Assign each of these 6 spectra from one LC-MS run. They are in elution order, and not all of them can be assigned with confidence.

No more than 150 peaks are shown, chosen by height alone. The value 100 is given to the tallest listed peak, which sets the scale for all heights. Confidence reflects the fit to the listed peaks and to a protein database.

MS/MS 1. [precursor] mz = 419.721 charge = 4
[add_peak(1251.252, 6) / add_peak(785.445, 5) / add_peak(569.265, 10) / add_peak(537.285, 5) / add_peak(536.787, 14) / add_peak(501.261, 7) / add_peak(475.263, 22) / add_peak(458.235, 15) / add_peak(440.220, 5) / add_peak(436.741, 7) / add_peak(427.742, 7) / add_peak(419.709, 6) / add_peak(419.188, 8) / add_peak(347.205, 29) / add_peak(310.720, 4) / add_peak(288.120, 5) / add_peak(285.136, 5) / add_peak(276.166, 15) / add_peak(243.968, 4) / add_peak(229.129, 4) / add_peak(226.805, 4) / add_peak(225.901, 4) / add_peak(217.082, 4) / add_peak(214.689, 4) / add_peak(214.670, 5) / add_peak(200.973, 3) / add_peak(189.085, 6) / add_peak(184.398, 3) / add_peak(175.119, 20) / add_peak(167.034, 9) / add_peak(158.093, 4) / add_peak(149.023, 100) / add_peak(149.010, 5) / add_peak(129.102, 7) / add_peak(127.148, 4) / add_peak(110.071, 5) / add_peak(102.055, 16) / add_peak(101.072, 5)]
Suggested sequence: TK[+57.0215]KQELSEAEQATR
Est. probability: 25%
Not ruled out: TKK[+57.0215]QELSEAEQATR, 25%; [+57.0215]-TKKQELSEAEQATR, 15%
Fragment ions, assuming the first:
y3: 347.205
y4: 475.263
y1: 175.119
imm. E: 102.055
y2: 276.166
y4-NH3: 458.235
b9(2+): 536.787
b8(2+): 501.261
b7-H2O(2+): 427.742
b7(2+): 436.741
int. SE-CO: 189.085
b9(2+) isotope: 537.285
int. SEA: 288.120
b6: 785.445
imm. Q: 101.072
int. SE: 217.082
y1-NH3: 158.093
y4-H2O(2+): 229.129

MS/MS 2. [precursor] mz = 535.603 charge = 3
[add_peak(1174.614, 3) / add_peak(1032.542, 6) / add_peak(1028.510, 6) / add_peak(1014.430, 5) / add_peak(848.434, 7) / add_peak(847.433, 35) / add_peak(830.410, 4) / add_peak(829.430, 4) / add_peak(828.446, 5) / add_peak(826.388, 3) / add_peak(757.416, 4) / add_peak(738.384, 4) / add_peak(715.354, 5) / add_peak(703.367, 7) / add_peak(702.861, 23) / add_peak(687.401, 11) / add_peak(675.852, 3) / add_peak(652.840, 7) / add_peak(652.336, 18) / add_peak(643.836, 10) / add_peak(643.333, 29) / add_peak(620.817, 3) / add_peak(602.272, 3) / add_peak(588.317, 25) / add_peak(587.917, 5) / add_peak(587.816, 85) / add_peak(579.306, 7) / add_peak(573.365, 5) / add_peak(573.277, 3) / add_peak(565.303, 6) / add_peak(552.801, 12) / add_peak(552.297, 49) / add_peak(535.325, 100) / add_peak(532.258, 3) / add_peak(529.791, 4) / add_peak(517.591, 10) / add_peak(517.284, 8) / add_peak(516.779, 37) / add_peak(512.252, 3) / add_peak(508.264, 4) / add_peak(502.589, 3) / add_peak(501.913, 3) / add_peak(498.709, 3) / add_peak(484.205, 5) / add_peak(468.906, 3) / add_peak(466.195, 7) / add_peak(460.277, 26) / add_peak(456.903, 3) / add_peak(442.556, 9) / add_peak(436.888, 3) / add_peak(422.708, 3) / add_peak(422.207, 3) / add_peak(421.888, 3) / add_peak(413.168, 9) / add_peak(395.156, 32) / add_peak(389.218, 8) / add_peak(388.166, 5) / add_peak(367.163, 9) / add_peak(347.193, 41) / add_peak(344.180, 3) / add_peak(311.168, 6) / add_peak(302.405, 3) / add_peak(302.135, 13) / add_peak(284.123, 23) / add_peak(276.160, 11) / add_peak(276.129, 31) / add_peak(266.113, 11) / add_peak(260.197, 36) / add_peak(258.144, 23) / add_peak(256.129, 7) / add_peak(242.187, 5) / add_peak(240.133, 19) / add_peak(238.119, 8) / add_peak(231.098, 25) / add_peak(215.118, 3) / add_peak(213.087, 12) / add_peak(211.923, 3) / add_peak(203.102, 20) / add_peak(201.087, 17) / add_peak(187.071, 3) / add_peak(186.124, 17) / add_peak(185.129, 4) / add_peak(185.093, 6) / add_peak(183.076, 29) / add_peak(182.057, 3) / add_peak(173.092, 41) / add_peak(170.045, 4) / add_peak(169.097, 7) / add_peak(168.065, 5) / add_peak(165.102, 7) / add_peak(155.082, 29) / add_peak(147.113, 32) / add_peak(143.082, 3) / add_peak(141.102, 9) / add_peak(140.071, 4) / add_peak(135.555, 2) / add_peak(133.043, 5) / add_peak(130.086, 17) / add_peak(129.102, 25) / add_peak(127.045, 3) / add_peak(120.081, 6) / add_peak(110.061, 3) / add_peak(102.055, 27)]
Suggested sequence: EATEAAK[+57.0215]C[+57.0215]NLLAEK
Est. probability: 90%
Matched intensity: 62%
Fragment ions:
y10(2+): 587.816
y9(2+): 552.297
a2: 173.092
y3: 347.193
y8(2+): 516.779
y7: 847.433
y1: 147.113
y11-H2O(2+): 643.333
b2-H2O: 183.076
a1: 102.055
y4: 460.277
y10(2+) isotope: 588.317
y1-H2O: 129.102
int. TE: 231.098
b3-H2O: 284.123
y12(2+): 702.861
y2-H2O: 258.144
int. TE-CO: 203.102
y11(2+): 652.336
y1-NH3: 130.086
b2: 201.087
b3: 302.135
int. TE-H2O: 213.087
y9(2+) isotope: 552.801
y6: 687.401
y11-H2O(2+) isotope: 643.836
b4-H2O: 413.168
y8(2+) isotope: 517.284
y12(2+) isotope: 703.367
y11(2+) isotope: 652.840
y10-NH3(2+): 579.306
y7 isotope: 848.434
y8: 1032.542
imm. C(cam): 133.043
y5: 573.365
b9-H2O: 1014.430
b5-H2O: 484.205
int. C[+57.0215]NL: 388.166
y13(2+): 738.384
y7-NH3: 830.410
y7-H2O: 829.430
int. LA: 185.129
y8-NH3(2+): 508.264
y10: 1174.614
int. K[+57.0215]C[+57.0215]NL: 573.277
y12(3+): 468.906
int. AA: 143.082

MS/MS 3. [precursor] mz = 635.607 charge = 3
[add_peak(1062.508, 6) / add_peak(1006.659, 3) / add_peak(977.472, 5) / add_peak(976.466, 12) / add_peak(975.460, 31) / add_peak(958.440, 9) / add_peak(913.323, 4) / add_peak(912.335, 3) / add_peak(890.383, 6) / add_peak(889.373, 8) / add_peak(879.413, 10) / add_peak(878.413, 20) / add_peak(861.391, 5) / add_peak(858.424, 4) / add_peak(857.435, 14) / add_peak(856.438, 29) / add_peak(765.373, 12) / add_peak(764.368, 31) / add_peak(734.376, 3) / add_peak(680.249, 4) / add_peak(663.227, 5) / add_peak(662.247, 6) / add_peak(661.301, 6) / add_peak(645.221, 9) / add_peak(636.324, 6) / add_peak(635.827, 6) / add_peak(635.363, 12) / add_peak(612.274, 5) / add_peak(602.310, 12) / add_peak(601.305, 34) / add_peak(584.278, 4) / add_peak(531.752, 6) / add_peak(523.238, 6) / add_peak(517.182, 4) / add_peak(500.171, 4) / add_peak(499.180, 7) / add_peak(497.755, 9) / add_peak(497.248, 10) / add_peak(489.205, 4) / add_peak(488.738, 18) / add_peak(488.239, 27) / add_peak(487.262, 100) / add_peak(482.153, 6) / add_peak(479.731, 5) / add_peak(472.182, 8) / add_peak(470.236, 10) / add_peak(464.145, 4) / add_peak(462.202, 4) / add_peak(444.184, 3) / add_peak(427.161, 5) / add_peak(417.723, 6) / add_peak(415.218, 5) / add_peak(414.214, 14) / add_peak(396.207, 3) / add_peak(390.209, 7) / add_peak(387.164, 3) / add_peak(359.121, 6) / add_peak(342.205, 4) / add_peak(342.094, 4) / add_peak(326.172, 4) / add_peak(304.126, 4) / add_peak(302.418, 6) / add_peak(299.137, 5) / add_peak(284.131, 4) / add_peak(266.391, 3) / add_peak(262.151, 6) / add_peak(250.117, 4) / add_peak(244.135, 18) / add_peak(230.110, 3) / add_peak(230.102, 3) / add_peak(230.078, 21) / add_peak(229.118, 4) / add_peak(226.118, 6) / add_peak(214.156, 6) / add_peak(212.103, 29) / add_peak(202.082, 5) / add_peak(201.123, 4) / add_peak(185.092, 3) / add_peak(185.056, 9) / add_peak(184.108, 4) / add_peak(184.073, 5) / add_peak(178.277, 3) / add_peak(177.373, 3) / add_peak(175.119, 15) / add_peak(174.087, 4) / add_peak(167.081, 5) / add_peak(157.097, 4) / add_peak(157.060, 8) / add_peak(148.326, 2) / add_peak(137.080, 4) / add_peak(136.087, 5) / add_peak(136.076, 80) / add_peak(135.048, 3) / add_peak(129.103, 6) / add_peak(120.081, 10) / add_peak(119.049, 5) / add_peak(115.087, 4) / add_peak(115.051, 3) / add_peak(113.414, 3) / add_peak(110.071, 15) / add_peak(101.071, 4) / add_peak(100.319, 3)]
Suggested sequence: NN[+0.9840]EGTYYSPNYNPQSR
Est. probability: 75%
Not ruled out: N[+0.9840]NEGTYYSPNYNPQSR, 25%
Fragment ions, assuming the first:
y4: 487.262
imm. Y: 136.076
y5: 601.305
y8: 975.460
y6: 764.368
int. PN: 212.103
y8(2+): 488.239
b2: 230.078
y7: 878.413
y4(2+): 244.135
y8(2+) isotope: 488.738
y1: 175.119
y6 isotope: 765.373
y5 isotope: 602.310
y8 isotope: 976.466
y4-NH3: 470.236
y7 isotope: 879.413
y8-NH3: 958.440
b5-H2O: 499.180
y3: 390.209
y2: 262.151
y9: 1062.508
b3: 359.121
int. PQ: 226.118
b6-H2O: 662.247
y9-NH3(2+): 523.238
y9(2+): 531.752
b6-NH3: 663.227
int. SP-H2O: 167.081
int. SPN: 299.137
a2: 202.082
y8 2nd isotope: 977.472
y7-NH3: 861.391
int. PN-CO: 184.108
y5-NH3: 584.278
b8-NH3: 913.323
b6: 680.249
b3-NH3: 342.094
imm. Q: 101.071
imm. Y isotope: 137.080
b5: 517.182
int. SP-CO: 157.097
b8-H2O: 912.335
int. SP: 185.092

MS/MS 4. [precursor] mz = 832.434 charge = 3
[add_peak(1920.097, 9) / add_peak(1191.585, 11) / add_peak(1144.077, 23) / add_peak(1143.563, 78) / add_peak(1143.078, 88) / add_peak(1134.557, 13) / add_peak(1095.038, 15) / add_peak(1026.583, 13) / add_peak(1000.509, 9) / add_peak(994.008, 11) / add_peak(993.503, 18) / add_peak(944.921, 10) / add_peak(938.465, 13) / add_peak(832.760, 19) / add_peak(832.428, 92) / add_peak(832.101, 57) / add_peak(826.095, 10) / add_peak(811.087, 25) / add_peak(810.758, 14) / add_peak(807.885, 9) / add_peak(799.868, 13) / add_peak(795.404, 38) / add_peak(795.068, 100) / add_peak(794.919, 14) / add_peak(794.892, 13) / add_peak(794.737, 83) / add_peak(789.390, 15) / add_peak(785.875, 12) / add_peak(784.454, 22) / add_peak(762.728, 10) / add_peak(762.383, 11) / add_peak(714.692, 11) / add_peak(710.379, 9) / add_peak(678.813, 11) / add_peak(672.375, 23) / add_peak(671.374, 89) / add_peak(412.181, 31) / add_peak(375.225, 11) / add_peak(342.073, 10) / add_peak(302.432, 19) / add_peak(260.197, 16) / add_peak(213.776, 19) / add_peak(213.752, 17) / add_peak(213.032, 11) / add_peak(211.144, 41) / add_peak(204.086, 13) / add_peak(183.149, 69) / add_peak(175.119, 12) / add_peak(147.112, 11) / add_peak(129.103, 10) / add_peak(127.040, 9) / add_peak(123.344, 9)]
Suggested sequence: LPPTTTC[+57.0215]QQQK[+57.0215]EELLPAQDIK
Est. probability: 60%
Not ruled out: LPPTTTC[+57.0215]QQQKE[+57.0215]ELLPAQDIK, 5%
Fragment ions, assuming the first:
y20(3+) isotope: 795.068
p(3+): 832.428
y6: 671.374
y19(2+): 1143.078
y20(3+): 794.737
a2: 183.149
b2: 211.144
y20(3+) 2nd isotope: 795.404
int. PAQD: 412.181
y6 isotope: 672.375
y7: 784.454
p(3+) isotope: 832.760
y16(2+): 993.503
y2: 260.197
y9: 1026.583
y19-NH3(2+): 1134.557
y19(3+): 762.383
y1: 147.112
y16(2+) isotope: 994.008
y3: 375.225
y1-H2O: 129.103

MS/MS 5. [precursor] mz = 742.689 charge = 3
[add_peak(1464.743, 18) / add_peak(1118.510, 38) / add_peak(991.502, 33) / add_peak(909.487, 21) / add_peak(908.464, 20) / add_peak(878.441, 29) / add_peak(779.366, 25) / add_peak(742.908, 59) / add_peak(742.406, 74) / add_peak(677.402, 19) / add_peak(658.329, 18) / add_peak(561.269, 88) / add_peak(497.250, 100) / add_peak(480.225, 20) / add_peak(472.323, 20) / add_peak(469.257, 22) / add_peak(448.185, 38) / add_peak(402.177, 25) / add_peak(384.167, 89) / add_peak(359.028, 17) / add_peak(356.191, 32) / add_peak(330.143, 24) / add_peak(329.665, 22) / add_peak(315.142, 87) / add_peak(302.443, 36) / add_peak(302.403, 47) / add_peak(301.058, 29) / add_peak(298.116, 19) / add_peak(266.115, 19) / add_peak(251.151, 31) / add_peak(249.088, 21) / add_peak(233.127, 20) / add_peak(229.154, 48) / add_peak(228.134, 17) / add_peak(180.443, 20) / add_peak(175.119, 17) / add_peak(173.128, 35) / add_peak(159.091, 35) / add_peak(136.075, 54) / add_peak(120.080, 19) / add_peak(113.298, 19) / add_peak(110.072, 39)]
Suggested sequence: TM[+15.9949]QALPYSTVGNSNNYLHLS
Est. probability: 90%
Matched intensity: 22%
Fragment ions:
b5: 561.269
imm. Y: 136.075
imm. H: 110.072
b4: 448.185
y10: 1118.510
y3: 356.191
b2: 249.088
b6: 658.329

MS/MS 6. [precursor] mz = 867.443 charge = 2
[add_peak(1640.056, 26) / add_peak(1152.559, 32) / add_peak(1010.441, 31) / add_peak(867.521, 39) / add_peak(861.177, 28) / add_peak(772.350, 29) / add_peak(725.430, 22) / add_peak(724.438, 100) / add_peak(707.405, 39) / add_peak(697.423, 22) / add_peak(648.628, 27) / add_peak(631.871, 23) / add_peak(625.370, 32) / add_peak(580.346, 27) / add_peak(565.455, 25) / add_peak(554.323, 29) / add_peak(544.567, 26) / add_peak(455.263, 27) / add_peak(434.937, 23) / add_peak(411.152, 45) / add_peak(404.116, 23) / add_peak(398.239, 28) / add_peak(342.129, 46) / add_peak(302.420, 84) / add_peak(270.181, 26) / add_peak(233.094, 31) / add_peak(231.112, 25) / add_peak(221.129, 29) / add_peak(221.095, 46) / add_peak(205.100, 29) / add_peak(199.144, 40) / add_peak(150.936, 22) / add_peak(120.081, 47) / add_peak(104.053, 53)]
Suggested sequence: VVAQGVGIPEDSIFTMA
Est. probability: 90%
Matched intensity: 48%
Fragment ions:
b8: 724.438
imm. M: 104.053
imm. F: 120.081
int. PED: 342.129
y2: 221.095
b2: 199.144
b8-NH3: 707.405
int. TM: 233.094
y9: 1010.441
int. TM-CO: 205.100
b6: 554.323
b4: 398.239
b5: 455.263
b3: 270.181

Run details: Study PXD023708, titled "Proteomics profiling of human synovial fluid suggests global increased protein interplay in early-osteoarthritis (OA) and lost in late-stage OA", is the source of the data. Organism: Homo sapiens. The study profiles the synovial fluid proteome of patients with late-stage knee osteoarthritis (arthroplasty), early knee osteoarthritis (arthroscopy for degenerative meniscal tear) and deceased controls without knee osteoarthritis. It examines differential expression and protein co-expression across the groups. Samples were measured mainly by data-independent acquisition, with some data-dependent runs. Hyaluronidase treatment, MARS Hu7 depletion, reduction/alkylation, ethanol precipitation, trypsin digestion, 30 kDa filter and C18 cleanup, iRT spike-in; EASY-nLC 1000 nano C18 125 min gradient on Q Exactive HF-X, DIA and DDA. The sample: material: synovial fluid; clinical group: knee osteoarthritis. Protein cleavage by trypsin. Peptides were fragmented with HCD and the spectra were recorded on Q Exactive HF-X.